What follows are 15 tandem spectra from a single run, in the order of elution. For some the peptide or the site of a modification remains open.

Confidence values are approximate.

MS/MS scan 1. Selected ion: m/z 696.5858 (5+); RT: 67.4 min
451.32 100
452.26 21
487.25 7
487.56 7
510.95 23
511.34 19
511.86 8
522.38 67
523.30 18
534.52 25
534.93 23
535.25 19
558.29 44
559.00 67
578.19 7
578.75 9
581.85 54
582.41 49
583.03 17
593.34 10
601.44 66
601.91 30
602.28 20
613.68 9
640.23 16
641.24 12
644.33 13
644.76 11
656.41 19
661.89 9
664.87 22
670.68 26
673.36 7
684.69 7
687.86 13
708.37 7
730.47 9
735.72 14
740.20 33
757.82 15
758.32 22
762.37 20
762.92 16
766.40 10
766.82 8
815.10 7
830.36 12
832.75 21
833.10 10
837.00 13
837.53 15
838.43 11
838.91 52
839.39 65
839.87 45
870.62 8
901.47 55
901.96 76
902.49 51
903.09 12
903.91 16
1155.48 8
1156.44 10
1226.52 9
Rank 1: [TMTpro]-LGVGVK[TMTpro]PEAAAAEPGADAAGTAAADDAAK[TMTpro] via the M+1 peak
Confidence in the match: probable
Next best: none
Fragment matches: 451.32 (y1), 901.96 (b13(2+)), 522.38 (y2), 839.39 (y16(2+)), 581.85 (b6(2+)), 452.26 (y1+i), 523.30 (y2+i), 903.91 (y17(2+)), 837.00 (b12(2+)), 593.34 (y3), 730.47 (b5 or b9(2+)), 708.37 (y4)

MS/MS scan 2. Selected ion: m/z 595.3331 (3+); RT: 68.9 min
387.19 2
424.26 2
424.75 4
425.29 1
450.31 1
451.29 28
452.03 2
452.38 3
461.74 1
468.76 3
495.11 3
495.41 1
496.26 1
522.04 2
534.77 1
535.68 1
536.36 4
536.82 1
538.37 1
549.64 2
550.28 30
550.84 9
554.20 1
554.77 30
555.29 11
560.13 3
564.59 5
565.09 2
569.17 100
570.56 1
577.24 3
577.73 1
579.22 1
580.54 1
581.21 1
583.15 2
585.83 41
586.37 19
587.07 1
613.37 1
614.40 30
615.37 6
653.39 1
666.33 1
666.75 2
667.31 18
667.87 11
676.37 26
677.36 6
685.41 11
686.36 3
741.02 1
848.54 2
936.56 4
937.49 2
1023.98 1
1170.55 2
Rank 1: [TMTpro]-NSGIPYYAYK[TMTpro]
Confidence in the match: secure
Next best: none
Fragment matches: 585.83 (b8(2+)), 614.40 (y2), 550.28 (b7(2+)), 554.77 (y6(2+)), 451.29 (y1), 676.37 (b4), 667.31 (b9(2+) or y3-H2O), 685.41 (y3), 615.37 (y2+i), 677.36 (b4+i), 936.56 (b6), 424.75 (y4(2+)), 686.36 (y3+i), 468.76 (b6(2+)), 937.49 (b6+i)

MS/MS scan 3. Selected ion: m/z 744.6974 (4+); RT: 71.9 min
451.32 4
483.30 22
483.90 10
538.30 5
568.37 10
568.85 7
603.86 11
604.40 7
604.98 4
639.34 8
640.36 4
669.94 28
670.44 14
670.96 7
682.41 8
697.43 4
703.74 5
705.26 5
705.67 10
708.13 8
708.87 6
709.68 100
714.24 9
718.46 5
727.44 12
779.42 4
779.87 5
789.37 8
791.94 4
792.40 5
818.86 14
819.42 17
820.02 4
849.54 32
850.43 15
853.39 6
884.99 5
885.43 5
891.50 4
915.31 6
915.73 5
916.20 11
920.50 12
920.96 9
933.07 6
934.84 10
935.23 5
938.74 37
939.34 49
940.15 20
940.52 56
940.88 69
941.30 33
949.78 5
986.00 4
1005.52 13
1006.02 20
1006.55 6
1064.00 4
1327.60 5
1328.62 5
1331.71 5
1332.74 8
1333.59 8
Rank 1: [TMTpro]-LK[TMTpro]DGIAWEDGK[TMTpro]PITSK[TMTpro] via the M+1 peak
Confidence in the match: secure
Next best: none
Fragment matches: 709.68 (b11(3+)), 849.54 (y5), 669.94 (y7(2+)), 483.30 (b3(2+)), 1006.02 (y13(2+)), 819.42 (b9(2+)), 850.43 (y5+i), 920.50 (y11(2+)), 727.44 (y8(2+)), 603.86 (b6(2+)), 568.37 (b5(2+)), 639.34 (y3), 884.99 (y10(2+)), 538.30 (y2), 791.94 (y9(2+)), 640.36 (y3+i), 451.32 (y1)

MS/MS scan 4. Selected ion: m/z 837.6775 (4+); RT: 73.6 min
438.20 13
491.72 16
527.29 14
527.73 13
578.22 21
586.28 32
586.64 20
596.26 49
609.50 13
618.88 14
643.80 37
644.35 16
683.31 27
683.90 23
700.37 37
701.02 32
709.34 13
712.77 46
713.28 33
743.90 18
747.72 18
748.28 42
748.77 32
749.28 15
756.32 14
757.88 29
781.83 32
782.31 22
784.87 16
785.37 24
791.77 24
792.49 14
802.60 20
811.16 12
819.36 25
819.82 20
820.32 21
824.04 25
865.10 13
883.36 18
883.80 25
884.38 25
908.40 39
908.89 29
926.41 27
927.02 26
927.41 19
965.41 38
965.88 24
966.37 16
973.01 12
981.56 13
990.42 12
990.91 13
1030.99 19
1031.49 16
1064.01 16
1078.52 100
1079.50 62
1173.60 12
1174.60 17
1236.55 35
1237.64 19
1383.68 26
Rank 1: [TMTpro]-C[Carbamidomethyl]AFEVAAADQGASTTYIDPAGSHIGTK[TMTpro] via the M+1 peak
Confidence in the match: probable
Next best: none
Fragment matches: 965.41 (b16-H2O(2+)), 643.80 (y10(2+)), 700.37 (y11(2+)), 586.28 (y9(2+)), 781.83 (y12(2+)), 926.41 (y15(2+)), 683.31 (b3), 791.77 (b13(2+)), 1030.99 (b17(2+)), 609.50 (y3), 990.91 (y17(2+))

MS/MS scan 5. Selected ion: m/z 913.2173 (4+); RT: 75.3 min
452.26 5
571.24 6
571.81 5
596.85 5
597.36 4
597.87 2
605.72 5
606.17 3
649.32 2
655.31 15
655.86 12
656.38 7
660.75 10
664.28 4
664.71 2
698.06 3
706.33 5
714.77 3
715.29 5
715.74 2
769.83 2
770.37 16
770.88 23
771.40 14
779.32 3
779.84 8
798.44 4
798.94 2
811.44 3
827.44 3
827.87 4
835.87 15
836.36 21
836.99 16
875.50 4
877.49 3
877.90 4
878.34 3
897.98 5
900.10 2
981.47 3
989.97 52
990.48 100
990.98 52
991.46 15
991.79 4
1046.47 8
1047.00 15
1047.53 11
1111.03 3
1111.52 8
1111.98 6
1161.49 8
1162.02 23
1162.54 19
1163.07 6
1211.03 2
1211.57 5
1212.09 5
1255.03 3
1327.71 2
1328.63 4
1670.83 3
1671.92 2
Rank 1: [TMTpro]-FPVYDNTSVTEIPAGGTGPVVRPDGPTEGSTAR via the M+1 peak
Confidence in the match: probable
Next best: none
Fragment matches: 990.48 (y10), 989.97 (y21(2+)), 1162.02 (y24(2+)), 836.99 (y26(3+)), 770.37 (y15(2+) or b11-H2O(2+)), 835.87 (b12(2+)), 660.75 (y21(3+)), 1111.52 (y23(2+)), 1046.47 (y22(2+)), 452.26 (b1), 798.44 (y16(2+)), 875.50 (y9), 1670.83 (b12), 877.49 (y18(2+)), 811.44 (b4), 1327.71 (b9), 1211.03 (y25(2+)), 1671.92 (b12+i)

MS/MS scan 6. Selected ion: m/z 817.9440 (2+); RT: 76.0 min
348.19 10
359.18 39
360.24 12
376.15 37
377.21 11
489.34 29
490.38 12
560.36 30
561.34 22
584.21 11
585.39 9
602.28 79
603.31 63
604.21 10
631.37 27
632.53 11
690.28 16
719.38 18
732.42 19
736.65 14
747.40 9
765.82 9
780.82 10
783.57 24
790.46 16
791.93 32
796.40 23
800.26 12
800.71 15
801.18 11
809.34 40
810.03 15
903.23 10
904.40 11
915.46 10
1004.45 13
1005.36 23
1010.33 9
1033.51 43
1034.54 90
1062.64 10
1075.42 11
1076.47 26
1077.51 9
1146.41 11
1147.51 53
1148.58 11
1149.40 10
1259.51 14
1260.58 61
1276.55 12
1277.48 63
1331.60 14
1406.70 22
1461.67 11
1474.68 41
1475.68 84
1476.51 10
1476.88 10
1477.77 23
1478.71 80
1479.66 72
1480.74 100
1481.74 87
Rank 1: [TMTpro]-ALAATWDQDLAR
Confidence in the match: secure
Next best: none
Fragment matches: 602.28 (y5), 1033.51 (b7), 809.34 (precursor-H2O(2+)), 359.18 (y3), 376.15 (b1), 560.36 (b3), 489.34 (b2), 631.37 (b4), 732.42 (b5), 1259.51 (y11), 1004.45 (y8), 1276.55 (b9), 360.24 (y3+i), 490.38 (b2+i), 1146.41 (y10), 632.53 (b4+i), 377.21 (b1+i), 1075.42 (y9), 348.19 (a1)

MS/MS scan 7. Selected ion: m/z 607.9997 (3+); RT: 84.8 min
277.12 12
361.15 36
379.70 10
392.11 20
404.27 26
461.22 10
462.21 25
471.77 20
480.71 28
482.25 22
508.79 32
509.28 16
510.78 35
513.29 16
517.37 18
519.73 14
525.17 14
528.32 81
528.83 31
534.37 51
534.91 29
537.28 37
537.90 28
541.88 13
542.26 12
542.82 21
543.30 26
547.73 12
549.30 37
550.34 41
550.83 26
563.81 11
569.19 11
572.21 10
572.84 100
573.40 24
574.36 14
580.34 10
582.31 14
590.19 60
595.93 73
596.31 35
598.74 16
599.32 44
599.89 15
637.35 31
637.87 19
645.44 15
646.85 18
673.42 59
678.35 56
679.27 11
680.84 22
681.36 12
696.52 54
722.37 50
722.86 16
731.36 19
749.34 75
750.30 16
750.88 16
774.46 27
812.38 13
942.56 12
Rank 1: [TMTpro]-VGLALDSLAESTGER
Confidence in the match: probable
Next best: none
Fragment matches: 572.84 (b9(2+)), 528.32 (b8-H2O(2+)), 749.34 (y7), 678.35 (y6), 722.37 (b12-H2O(2+)), 537.28 (b8(2+)), 549.30 (y5), 361.15 (y3), 637.35 (b10(2+)), 480.71 (b7(2+)), 404.27 (b1), 462.21 (y4), 731.36 (b12(2+) or y7-H2O), 750.30 (y7+i), 645.44 (b4), 681.36 (y13(2+) or b11(2+)), 679.27 (y6+i), 461.22 (b2)

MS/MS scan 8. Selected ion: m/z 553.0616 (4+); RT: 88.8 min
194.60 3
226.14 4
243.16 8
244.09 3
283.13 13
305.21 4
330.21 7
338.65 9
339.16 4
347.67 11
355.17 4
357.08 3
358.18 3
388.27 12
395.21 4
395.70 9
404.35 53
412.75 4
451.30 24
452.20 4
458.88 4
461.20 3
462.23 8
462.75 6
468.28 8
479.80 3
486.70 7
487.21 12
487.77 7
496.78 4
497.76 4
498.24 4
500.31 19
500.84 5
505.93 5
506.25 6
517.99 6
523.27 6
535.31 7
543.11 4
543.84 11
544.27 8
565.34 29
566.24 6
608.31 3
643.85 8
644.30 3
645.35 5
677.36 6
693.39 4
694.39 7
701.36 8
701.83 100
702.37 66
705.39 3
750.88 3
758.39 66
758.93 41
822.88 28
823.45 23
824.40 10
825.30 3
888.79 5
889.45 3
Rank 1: [TMTpro]-AFWDVATHGLIENK[TMTpro]
Confidence in the match: secure
Next best: none
Fragment matches: 701.83 (b10(2+)), 758.39 (b11(2+)), 404.35 (y4(2+)), 565.34 (y2), 822.88 (b12(2+)), 451.30 (y1), 283.13 (y2(2+)), 347.67 (y3(2+)), 643.85 (y9(2+)), 694.39 (y3), 523.27 (b2), 566.24 (y2+i), 645.35 (b9(2+)), 452.20 (y1+i), 750.88 (y11(2+))

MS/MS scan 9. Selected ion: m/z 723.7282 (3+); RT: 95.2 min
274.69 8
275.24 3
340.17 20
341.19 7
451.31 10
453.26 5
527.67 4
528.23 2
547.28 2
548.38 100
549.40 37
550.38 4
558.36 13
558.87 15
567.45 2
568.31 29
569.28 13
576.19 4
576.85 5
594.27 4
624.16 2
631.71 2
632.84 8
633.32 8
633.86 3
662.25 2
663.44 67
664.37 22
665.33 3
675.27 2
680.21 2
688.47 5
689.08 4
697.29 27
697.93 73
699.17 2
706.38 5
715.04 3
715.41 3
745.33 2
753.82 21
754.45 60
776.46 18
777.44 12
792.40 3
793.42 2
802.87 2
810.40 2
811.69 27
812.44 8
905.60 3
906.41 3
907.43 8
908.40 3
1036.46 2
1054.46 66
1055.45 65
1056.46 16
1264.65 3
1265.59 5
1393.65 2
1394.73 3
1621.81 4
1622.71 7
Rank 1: [TMTpro]-ATWEDFPLEIDPK[TMTpro]
Confidence in the match: secure
Next best: none
Fragment matches: 548.38 (y2), 663.44 (y3), 1054.46 (b6), 549.40 (y2+i), 811.69 (b11(2+)), 697.29 (b9(2+)), 664.37 (y3+i), 753.82 (y10(2+) or b10(2+)), 776.46 (y4), 558.36 (y7(2+)), 451.31 (y1), 633.32 (b8(2+)), 274.69 (y2(2+)), 907.43 (b5), 688.47 (b9-H2O(2+)), 453.26 (y5(2+)), 576.19 (b7(2+)), 527.67 (b6(2+)), 1621.81 (b11), 1264.65 (b8), 908.40 (b5+i), 905.60 (y5), 792.40 (b4), 1036.46 (b6-H2O), 567.45 (b7-H2O(2+)), 1393.65 (b9)

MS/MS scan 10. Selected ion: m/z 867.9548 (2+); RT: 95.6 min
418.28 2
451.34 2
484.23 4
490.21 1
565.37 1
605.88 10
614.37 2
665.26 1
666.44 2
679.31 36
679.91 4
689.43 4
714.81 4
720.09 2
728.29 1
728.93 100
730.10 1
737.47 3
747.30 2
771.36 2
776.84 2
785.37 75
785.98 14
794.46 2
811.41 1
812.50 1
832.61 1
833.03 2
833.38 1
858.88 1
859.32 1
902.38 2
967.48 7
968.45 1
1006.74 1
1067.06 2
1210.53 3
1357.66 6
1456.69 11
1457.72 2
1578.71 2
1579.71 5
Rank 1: [TMTpro]-IRDYDNEFVLF
Confidence in the match: secure
Next best: none
Fragment matches: 728.93 (b9(2+)), 785.37 (b10(2+)), 679.31 (b8(2+)), 1456.69 (b9), 605.88 (b7(2+)), 967.48 (b5), 1357.66 (b8), 689.43 (b3), 484.23 (b5(2+)), 1210.53 (b7), 418.28 (b1), 1457.72 (b9+i), 968.45 (b5+i)

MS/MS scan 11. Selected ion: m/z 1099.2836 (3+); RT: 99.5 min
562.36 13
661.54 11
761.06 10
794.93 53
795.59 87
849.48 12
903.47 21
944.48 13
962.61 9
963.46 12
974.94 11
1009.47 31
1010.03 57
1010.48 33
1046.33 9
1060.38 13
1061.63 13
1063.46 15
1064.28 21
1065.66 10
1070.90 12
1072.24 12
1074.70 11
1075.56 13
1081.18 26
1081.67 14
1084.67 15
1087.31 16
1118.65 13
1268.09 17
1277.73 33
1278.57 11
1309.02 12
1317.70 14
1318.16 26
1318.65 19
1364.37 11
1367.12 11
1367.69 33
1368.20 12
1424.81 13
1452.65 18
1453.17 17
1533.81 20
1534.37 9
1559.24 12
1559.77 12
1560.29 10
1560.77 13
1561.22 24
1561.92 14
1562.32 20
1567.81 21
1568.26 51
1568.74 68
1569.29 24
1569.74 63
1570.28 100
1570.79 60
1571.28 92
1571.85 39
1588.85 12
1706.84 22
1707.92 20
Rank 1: [TMTpro]-SGLVTSLVTDTAAADQLLVAGSPPRPALNR via the M+1 peak
Confidence in the match: probable
Next best: none
Fragment matches: 1010.03 (y20(2+)), 794.93 (y15(2+)), 1277.73 (b10), 1367.69 (y27(2+)), 1318.16 (y26(2+)), 1561.22 (b29(2+)), 1706.84 (b15), 903.47 (y8-NH3), 1707.92 (b15+i), 1452.65 (y29(2+)), 1061.63 (b8), 562.36 (b3), 1118.65 (y11-NH3), 944.48 (b7-H2O), 1588.85 (y15), 849.48 (b6), 661.54 (b4), 1278.57 (b10+i), 974.94 (b17(2+)), 962.61 (b7)

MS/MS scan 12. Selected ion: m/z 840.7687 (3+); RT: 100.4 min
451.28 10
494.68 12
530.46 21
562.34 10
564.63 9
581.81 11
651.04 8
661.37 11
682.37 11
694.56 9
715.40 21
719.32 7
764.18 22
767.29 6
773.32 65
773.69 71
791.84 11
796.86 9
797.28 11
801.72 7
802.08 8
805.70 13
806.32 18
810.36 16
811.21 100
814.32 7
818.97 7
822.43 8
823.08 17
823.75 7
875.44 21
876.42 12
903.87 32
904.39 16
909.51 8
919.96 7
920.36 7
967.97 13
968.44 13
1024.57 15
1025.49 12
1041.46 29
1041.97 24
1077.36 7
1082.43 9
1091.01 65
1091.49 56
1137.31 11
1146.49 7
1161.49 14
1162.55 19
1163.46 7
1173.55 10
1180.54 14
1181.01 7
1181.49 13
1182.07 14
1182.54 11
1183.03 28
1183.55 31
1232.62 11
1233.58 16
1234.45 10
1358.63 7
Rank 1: [TMTpro]-AADVVDLAEVAHDVQ[Deamidated]FVNFR
Confidence in the match: uncertain
Next best: none
Fragment matches: 811.21 (y6), 1091.01 (b18-H2O(2+)), 875.44 (b6), 1162.55 (y9), 806.32 (b13(2+)), 1233.58 (y10), 876.42 (b6+i), 682.37 (y5), 581.81 (y9(2+) or y15-H2O(3+)), 661.37 (b4), 562.34 (b3), 1173.55 (b19(2+)), 1234.45 (y10+i), 796.86 (b13-H2O(2+)), 1163.46 (y9+i), 920.36 (b15(2+)), 1358.63 (b11), 814.32 (y14-H2O(2+)), 823.75 (y14(2+)), 767.29 (y13(2+))

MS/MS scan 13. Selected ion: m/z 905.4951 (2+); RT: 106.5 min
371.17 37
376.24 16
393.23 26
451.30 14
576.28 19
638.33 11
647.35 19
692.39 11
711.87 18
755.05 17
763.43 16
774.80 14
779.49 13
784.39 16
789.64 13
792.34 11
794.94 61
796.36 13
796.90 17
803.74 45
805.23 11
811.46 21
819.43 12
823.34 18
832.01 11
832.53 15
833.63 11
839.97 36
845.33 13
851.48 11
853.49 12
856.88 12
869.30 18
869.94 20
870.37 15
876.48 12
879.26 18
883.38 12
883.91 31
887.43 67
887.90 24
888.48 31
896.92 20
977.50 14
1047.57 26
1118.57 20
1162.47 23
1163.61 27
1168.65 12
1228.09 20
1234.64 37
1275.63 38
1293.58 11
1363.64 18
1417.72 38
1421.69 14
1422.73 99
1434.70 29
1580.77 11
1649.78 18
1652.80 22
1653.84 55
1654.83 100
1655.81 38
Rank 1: [TMTpro]-AAEAWTLALADAFR
Confidence in the match: secure
Next best: none
Fragment matches: 1417.72 (b11), 1234.64 (y11), 1434.70 (y13), 1163.61 (y10), 1047.57 (b7), 393.23 (y3), 1118.57 (b8), 576.28 (b3), 647.35 (b4), 1363.64 (y12), 763.43 (y7), 376.24 (b1), 977.50 (y9), 876.48 (y8), 692.39 (y6)

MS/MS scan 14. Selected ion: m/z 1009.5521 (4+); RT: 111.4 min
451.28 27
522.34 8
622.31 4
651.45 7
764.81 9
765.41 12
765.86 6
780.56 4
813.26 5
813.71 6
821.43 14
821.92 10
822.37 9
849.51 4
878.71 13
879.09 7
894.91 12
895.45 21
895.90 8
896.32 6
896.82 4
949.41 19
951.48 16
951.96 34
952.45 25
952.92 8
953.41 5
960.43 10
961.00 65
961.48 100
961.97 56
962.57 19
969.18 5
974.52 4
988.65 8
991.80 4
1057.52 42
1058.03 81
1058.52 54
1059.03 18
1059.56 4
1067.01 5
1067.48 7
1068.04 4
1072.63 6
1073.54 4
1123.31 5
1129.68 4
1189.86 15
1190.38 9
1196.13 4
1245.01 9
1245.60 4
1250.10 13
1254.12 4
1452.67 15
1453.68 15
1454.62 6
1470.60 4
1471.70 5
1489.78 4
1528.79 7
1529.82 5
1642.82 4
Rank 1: [TMTpro]-VVTPAEAAAEADVIM[Oxidation]ILVPDPIQAQVYEESIK[TMTpro] via the M+1 peak
Confidence in the match: probable
Next best: none
Fragment matches: 961.48 (y14(2+)), 1058.03 (b18(2+)), 951.96 (b16(2+)), 451.28 (y1), 821.43 (b14(2+)), 894.91 (b15(2+)), 1245.01 (y19-H2O(2+) or y19-NH3(2+)), 522.34 (b8(2+)), 651.45 (y3), 1528.79 (b13), 1072.63 (y6), 1067.01 (y16(2+)), 1529.82 (b13+i), 1073.54 (y6+i), 780.56 (y4)

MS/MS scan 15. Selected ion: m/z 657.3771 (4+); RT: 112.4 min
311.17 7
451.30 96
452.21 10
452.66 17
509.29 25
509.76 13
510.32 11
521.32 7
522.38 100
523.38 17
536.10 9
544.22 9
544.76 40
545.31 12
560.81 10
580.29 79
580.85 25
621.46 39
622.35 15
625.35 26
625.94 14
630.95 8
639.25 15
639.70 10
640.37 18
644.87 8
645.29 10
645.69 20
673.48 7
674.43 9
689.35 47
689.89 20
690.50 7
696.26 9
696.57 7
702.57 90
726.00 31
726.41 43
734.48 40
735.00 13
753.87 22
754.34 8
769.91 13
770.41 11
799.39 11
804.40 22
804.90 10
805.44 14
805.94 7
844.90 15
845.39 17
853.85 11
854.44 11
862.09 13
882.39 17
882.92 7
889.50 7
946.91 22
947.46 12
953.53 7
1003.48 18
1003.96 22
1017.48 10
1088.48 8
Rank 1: K[TMTpro]DADAVLAAFAETVGEIVAK[TMTpro]
Confidence in the match: probable
Next best: [TMTpro]-KDADAVLAAFAETVGEIVAK[TMTpro] (outside chance)
The fragments leave the site open.
Fragment matches for the first candidate: 522.38 (y2), 451.30 (y1), 580.29 (b9(2+)), 689.35 (b11(2+)), 544.76 (b8(2+)), 621.46 (y3), 625.35 (y9(2+)), 509.29 (b7(2+)), 804.40 (b13(2+)), 946.91 (b16(2+) or y16(2+)), 753.87 (b12(2+)), 1003.48 (b17(2+)), 523.38 (y2+i), 622.35 (y3+i), 862.09 (y14(2+)), 769.91 (y12(2+)), 452.21 (y1+i), 644.87 (b10-H2O(2+)), 882.92 (b15(2+)), 311.17 (y3(2+))

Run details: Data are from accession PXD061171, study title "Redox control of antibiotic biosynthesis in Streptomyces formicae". The sample derives from Streptomyces formicae. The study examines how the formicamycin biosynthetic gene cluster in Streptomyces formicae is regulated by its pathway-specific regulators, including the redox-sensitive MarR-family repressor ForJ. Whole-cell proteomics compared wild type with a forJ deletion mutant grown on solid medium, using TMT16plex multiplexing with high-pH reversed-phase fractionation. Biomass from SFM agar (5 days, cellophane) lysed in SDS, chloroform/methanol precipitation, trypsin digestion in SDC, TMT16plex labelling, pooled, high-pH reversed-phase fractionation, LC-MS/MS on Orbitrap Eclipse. Conditions of this sample: material: whole-cell biomass; medium: SFM agar; time: 5 days growth. Proteins were subjected to digestion with trypsin. Which instrument and fragmentation? Orbitrap Eclipse and CID. Expect fragment mass errors of up to 0.5 m/z.